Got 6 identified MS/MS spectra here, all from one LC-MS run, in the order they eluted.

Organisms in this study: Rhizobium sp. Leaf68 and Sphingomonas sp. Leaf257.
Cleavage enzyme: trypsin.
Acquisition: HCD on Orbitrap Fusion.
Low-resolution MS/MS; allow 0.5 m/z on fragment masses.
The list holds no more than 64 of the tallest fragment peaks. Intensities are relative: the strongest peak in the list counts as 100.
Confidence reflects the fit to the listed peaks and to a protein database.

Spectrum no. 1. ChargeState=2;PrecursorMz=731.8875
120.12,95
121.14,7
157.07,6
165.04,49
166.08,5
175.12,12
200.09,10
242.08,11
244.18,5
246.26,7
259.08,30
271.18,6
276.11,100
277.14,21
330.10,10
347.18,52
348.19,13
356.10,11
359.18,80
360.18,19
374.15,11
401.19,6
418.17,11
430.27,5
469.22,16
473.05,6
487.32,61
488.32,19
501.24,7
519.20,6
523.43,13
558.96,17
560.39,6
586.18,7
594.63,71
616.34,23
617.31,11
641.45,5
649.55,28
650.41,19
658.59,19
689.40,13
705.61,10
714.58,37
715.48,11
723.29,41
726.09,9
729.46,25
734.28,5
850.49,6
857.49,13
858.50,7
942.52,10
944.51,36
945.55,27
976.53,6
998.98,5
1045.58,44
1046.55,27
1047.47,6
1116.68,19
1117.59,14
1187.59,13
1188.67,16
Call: FQAATSQLEKPSR, probability 99%
Modifications: none | Chemical formula: C63H103N19O21
Fragment annotation:
120.12,95 "unassigned"
121.14,7 "unassigned"
157.07,6 "y1-H2O+"
165.04,49 "unassigned"
166.08,5 "unassigned"
175.12,12 "y1+"
200.09,10 "unassigned"
242.08,11 "unassigned"
244.18,5 "y2-H2O+"
246.26,7 "unassigned"
259.08,30 "b2-NH3+"
271.18,6 "unassigned"
276.11,100 "b2+"
277.14,21 "unassigned"
330.10,10 "b3-NH3+"
347.18,52 "b3+"
348.19,13 "unassigned"
356.10,11 "unassigned"
359.18,80 "y3+"
360.18,19 "y3+ isotope"
374.15,11 "unassigned"
401.19,6 "b4-NH3+"
418.17,11 "b4+"
430.27,5 "unassigned"
469.22,16 "y4-H2O+"
473.05,6 "y8++"
487.32,61 "y4+"
488.32,19 "y4+ isotope"
501.24,7 "b5-H2O+"
519.20,6 "b5+"
523.43,13 "y9++"
558.96,17 "y10++"
560.39,6 "unassigned"
586.18,7 "unassigned"
594.63,71 "y11++"
616.34,23 "y5+"
617.31,11 "y5+ isotope"
641.45,5 "unassigned"
649.55,28 "y12-H2O++"
650.41,19 "unassigned"
658.59,19 "y12++"
689.40,13 "unassigned"
705.61,10 "unassigned"
714.58,37 "unassigned"
715.48,11 "unassigned"
723.29,41 "p-H2O++"
726.09,9 "unassigned"
729.46,25 "y6+"
734.28,5 "b7+"
850.49,6 "unassigned"
857.49,13 "y7+"
858.50,7 "y7+ isotope"
942.52,10 "unassigned"
944.51,36 "y8+"
945.55,27 "y8+ isotope"
976.53,6 "b9+"
998.98,5 "unassigned"
1045.58,44 "y9+"
1046.55,27 "y9+ isotope"
1047.47,6 "unassigned"
1116.68,19 "y10+"
1117.59,14 "y10+ isotope"
1187.59,13 "y11+"
1188.67,16 "unassigned"

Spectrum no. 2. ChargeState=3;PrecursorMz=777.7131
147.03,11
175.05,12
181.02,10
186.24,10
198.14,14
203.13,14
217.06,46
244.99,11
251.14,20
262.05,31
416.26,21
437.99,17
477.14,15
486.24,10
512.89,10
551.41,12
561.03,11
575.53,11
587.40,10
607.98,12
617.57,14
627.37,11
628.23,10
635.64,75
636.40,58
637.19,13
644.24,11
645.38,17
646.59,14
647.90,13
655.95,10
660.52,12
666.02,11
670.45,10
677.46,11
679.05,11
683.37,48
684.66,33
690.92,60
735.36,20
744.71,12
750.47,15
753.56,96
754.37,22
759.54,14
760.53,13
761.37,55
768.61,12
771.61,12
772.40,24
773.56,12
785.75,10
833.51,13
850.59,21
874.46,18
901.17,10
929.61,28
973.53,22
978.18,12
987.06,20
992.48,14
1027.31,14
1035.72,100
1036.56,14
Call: M(ox)NPDGTEQIDLQVTQTKGPSR, probability 99%
Modifications: oxidation on M1 | Chemical formula: C95H159N29O37S
Fragment annotation:
147.03,11 "unassigned"
175.05,12 "y1+"
181.02,10 "unassigned"
186.24,10 "unassigned"
198.14,14 "unassigned"
203.13,14 "unassigned"
217.06,46 "unassigned"
244.99,11 "unassigned"
251.14,20 "unassigned"
262.05,31 "b2+ or y2+"
416.26,21 "y4+"
437.99,17 "unassigned"
477.14,15 "unassigned"
486.24,10 "unassigned"
512.89,10 "unassigned"
551.41,12 "y10++"
561.03,11 "unassigned"
575.53,11 "unassigned"
587.40,10 "unassigned"
607.98,12 "y11++"
617.57,14 "unassigned"
627.37,11 "y6-H2O+"
628.23,10 "unassigned"
635.64,75 "unassigned"
636.40,58 "unassigned"
637.19,13 "unassigned"
644.24,11 "unassigned"
645.38,17 "y6+"
646.59,14 "unassigned"
647.90,13 "unassigned"
655.95,10 "unassigned"
660.52,12 "unassigned"
666.02,11 "unassigned"
670.45,10 "unassigned"
677.46,11 "unassigned"
679.05,11 "unassigned"
683.37,48 "unassigned"
684.66,33 "unassigned"
690.92,60 "y19+++"
735.36,20 "unassigned"
744.71,12 "unassigned"
750.47,15 "unassigned"
753.56,96 "unassigned"
754.37,22 "unassigned"
759.54,14 "unassigned"
760.53,13 "unassigned"
761.37,55 "b7+"
768.61,12 "unassigned"
771.61,12 "unassigned"
772.40,24 "unassigned"
773.56,12 "unassigned"
785.75,10 "unassigned"
833.51,13 "unassigned"
850.59,21 "y15++"
874.46,18 "y8+"
901.17,10 "y16++"
929.61,28 "y17++"
973.53,22 "y9+"
978.18,12 "b18-H2O++ or y18-H2O++"
987.06,20 "b18++ or y18++"
992.48,14 "unassigned"
1027.31,14 "unassigned"
1035.72,100 "y19++ or b19++"
1036.56,14 "unassigned"

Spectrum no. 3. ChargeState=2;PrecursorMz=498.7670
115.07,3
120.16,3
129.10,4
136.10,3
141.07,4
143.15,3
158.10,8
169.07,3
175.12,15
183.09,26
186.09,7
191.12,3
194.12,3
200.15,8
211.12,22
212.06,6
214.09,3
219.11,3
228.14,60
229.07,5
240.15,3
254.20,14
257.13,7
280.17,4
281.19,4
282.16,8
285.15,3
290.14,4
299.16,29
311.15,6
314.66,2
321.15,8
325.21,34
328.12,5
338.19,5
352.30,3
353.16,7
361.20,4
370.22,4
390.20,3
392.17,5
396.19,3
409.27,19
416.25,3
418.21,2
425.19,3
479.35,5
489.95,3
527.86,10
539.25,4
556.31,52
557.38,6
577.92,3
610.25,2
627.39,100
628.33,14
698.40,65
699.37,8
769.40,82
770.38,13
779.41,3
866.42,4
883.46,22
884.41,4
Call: LNAAAFAYR, probability 99%
Modifications: none | Chemical formula: C46H69N13O12
Fragment annotation:
115.07,3 "unassigned"
120.16,3 "F immonium"
129.10,4 "unassigned"
136.10,3 "Y immonium"
141.07,4 "unassigned"
143.15,3 "unassigned"
158.10,8 "y1-NH3+"
169.07,3 "unassigned"
175.12,15 "y1+"
183.09,26 "unassigned"
186.09,7 "unassigned"
191.12,3 "unassigned"
194.12,3 "unassigned"
200.15,8 "a2+"
211.12,22 "b2-NH3+"
212.06,6 "unassigned"
214.09,3 "unassigned"
219.11,3 "unassigned"
228.14,60 "b2+"
229.07,5 "unassigned"
240.15,3 "unassigned"
254.20,14 "unassigned"
257.13,7 "unassigned"
280.17,4 "unassigned"
281.19,4 "unassigned"
282.16,8 "b3-NH3+"
285.15,3 "unassigned"
290.14,4 "unassigned"
299.16,29 "b3+"
311.15,6 "unassigned"
314.66,2 "unassigned"
321.15,8 "y2-NH3+"
325.21,34 "unassigned"
328.12,5 "unassigned"
338.19,5 "y2+"
352.30,3 "b4-H2O+"
353.16,7 "b4-NH3+"
361.20,4 "unassigned"
370.22,4 "b4+"
390.20,3 "unassigned"
392.17,5 "y3-NH3+"
396.19,3 "unassigned"
409.27,19 "y3+"
416.25,3 "unassigned"
418.21,2 "unassigned"
425.19,3 "unassigned"
479.35,5 "unassigned"
489.95,3 "unassigned"
527.86,10 "unassigned"
539.25,4 "y4-NH3+"
556.31,52 "y4+"
557.38,6 "y4+ isotope"
577.92,3 "unassigned"
610.25,2 "unassigned"
627.39,100 "y5+"
628.33,14 "y5+ isotope"
698.40,65 "y6+"
699.37,8 "y6+ isotope"
769.40,82 "y7+"
770.38,13 "y7+ isotope"
779.41,3 "unassigned"
866.42,4 "y8-NH3+"
883.46,22 "y8+"
884.41,4 "y8+ isotope"

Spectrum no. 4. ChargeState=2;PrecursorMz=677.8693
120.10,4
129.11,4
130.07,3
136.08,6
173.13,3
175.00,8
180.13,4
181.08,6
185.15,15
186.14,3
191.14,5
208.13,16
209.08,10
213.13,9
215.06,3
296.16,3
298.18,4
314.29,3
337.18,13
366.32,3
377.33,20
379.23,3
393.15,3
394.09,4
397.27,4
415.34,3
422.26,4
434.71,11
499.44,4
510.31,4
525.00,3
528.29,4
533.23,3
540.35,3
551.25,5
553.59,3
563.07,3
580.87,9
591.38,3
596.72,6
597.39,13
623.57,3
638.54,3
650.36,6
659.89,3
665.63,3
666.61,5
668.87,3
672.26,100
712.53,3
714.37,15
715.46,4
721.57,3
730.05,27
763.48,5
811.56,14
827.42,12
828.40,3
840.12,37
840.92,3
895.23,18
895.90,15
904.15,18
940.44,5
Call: VLTTLIYEM(ox)QK, probability 90%
Modifications: oxidation on M9 | Chemical formula: C61H103N13O19S
Fragment annotation:
120.10,4 "unassigned"
129.11,4 "y1-H2O+"
130.07,3 "unassigned"
136.08,6 "Y immonium"
173.13,3 "unassigned"
175.00,8 "unassigned"
180.13,4 "unassigned"
181.08,6 "unassigned"
185.15,15 "a2+"
186.14,3 "unassigned"
191.14,5 "unassigned"
208.13,16 "unassigned"
209.08,10 "unassigned"
213.13,9 "b2+"
215.06,3 "unassigned"
296.16,3 "b3-H2O+"
298.18,4 "unassigned"
314.29,3 "b3+"
337.18,13 "unassigned"
366.32,3 "unassigned"
377.33,20 "unassigned"
379.23,3 "unassigned"
393.15,3 "unassigned"
394.09,4 "unassigned"
397.27,4 "b4-H2O+"
415.34,3 "b4+"
422.26,4 "y3+"
434.71,11 "unassigned"
499.44,4 "unassigned"
510.31,4 "b5-H2O+"
525.00,3 "unassigned"
528.29,4 "b5+"
533.23,3 "y4-H2O+"
540.35,3 "unassigned"
551.25,5 "y4+"
553.59,3 "unassigned"
563.07,3 "unassigned"
580.87,9 "unassigned"
591.38,3 "unassigned"
596.72,6 "unassigned"
597.39,13 "unassigned"
623.57,3 "unassigned"
638.54,3 "unassigned"
650.36,6 "unassigned"
659.89,3 "unassigned"
665.63,3 "unassigned"
666.61,5 "unassigned"
668.87,3 "unassigned"
672.26,100 "unassigned"
712.53,3 "unassigned"
714.37,15 "y5+"
715.46,4 "y5+ isotope"
721.57,3 "unassigned"
730.05,27 "unassigned"
763.48,5 "unassigned"
811.56,14 "unassigned"
827.42,12 "y6+"
828.40,3 "y6+ isotope"
840.12,37 "unassigned"
840.92,3 "unassigned"
895.23,18 "unassigned"
895.90,15 "unassigned"
904.15,18 "unassigned"
940.44,5 "y7+"

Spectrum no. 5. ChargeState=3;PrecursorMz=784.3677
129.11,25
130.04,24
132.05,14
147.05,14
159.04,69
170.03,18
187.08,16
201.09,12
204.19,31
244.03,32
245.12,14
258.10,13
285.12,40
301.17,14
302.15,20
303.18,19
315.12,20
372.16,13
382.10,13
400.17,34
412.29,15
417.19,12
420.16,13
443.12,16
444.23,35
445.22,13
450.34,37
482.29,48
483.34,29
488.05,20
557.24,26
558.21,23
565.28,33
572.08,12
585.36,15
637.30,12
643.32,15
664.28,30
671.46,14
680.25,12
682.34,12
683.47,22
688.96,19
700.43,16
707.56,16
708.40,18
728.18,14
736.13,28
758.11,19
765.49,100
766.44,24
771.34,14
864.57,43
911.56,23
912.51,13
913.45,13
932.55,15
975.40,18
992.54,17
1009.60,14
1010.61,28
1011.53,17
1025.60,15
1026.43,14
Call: WDDAGDKAAEQGDQVTVDFVGK, probability 99%
Modifications: none | Chemical formula: C101H151N27O38
Fragment annotation:
129.11,25 "y1-H2O+"
130.04,24 "unassigned"
132.05,14 "unassigned"
147.05,14 "y1+"
159.04,69 "W immonium"
170.03,18 "unassigned"
187.08,16 "unassigned"
201.09,12 "unassigned"
204.19,31 "y2+"
244.03,32 "unassigned"
245.12,14 "unassigned"
258.10,13 "unassigned"
285.12,40 "unassigned"
301.17,14 "unassigned"
302.15,20 "b2+"
303.18,19 "unassigned"
315.12,20 "unassigned"
372.16,13 "unassigned"
382.10,13 "unassigned"
400.17,34 "unassigned"
412.29,15 "unassigned"
417.19,12 "b3+"
420.16,13 "unassigned"
443.12,16 "unassigned"
444.23,35 "unassigned"
445.22,13 "unassigned"
450.34,37 "y4+"
482.29,48 "unassigned"
483.34,29 "unassigned"
488.05,20 "unassigned"
557.24,26 "unassigned"
558.21,23 "unassigned"
565.28,33 "y5+"
572.08,12 "unassigned"
585.36,15 "b11-H2O++"
637.30,12 "unassigned"
643.32,15 "unassigned"
664.28,30 "y6+"
671.46,14 "b13-H2O++"
680.25,12 "b13++"
682.34,12 "unassigned"
683.47,22 "unassigned"
688.96,19 "unassigned"
700.43,16 "unassigned"
707.56,16 "unassigned"
708.40,18 "unassigned"
728.18,14 "unassigned"
736.13,28 "unassigned"
758.11,19 "unassigned"
765.49,100 "y7+"
766.44,24 "y7+ isotope"
771.34,14 "b7-NH3+"
864.57,43 "y8+"
911.56,23 "unassigned"
912.51,13 "unassigned"
913.45,13 "b9-NH3+"
932.55,15 "y18++"
975.40,18 "unassigned"
992.54,17 "y9+"
1009.60,14 "unassigned"
1010.61,28 "unassigned"
1011.53,17 "unassigned"
1025.60,15 "unassigned"
1026.43,14 "unassigned"

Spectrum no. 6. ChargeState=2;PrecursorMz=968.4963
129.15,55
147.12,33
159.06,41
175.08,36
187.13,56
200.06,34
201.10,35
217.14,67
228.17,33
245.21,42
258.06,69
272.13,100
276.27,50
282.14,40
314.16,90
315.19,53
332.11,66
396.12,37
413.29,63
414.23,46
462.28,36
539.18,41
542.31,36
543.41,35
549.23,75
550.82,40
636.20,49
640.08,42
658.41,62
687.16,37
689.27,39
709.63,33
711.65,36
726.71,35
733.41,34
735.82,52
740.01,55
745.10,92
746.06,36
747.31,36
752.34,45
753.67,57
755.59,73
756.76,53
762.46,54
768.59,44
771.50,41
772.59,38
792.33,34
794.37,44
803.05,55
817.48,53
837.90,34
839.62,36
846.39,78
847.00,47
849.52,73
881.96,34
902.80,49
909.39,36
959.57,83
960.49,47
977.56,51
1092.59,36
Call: MLSVQVWDKSNVSSVEK, probability 99%
Modifications: none | Chemical formula: C84H138N22O28S
Fragment annotation:
129.15,55 "y1-H2O+"
147.12,33 "y1+"
159.06,41 "W immonium"
175.08,36 "unassigned"
187.13,56 "unassigned"
200.06,34 "unassigned"
201.10,35 "unassigned"
217.14,67 "a2+"
228.17,33 "unassigned"
245.21,42 "b2+"
258.06,69 "unassigned"
272.13,100 "unassigned"
276.27,50 "y2+"
282.14,40 "unassigned"
314.16,90 "b3-H2O+"
315.19,53 "unassigned"
332.11,66 "unassigned"
396.12,37 "unassigned"
413.29,63 "b4-H2O+"
414.23,46 "unassigned"
462.28,36 "y4+"
539.18,41 "unassigned"
542.31,36 "b5-NH3+"
543.41,35 "unassigned"
549.23,75 "y5+"
550.82,40 "unassigned"
636.20,49 "unassigned"
640.08,42 "y11++"
658.41,62 "b6+"
687.16,37 "unassigned"
689.27,39 "unassigned"
709.63,33 "unassigned"
711.65,36 "unassigned"
726.71,35 "unassigned"
733.41,34 "unassigned"
735.82,52 "unassigned"
740.01,55 "unassigned"
745.10,92 "unassigned"
746.06,36 "unassigned"
747.31,36 "unassigned"
752.34,45 "unassigned"
753.67,57 "y13++"
755.59,73 "unassigned"
756.76,53 "unassigned"
762.46,54 "y7+"
768.59,44 "unassigned"
771.50,41 "unassigned"
772.59,38 "unassigned"
792.33,34 "unassigned"
794.37,44 "unassigned"
803.05,55 "y14++"
817.48,53 "unassigned"
837.90,34 "unassigned"
839.62,36 "unassigned"
846.39,78 "unassigned"
847.00,47 "unassigned"
849.52,73 "y8+"
881.96,34 "unassigned"
902.80,49 "unassigned"
909.39,36 "unassigned"
959.57,83 "unassigned"
960.49,47 "unassigned"
977.56,51 "y9+"
1092.59,36 "y10+"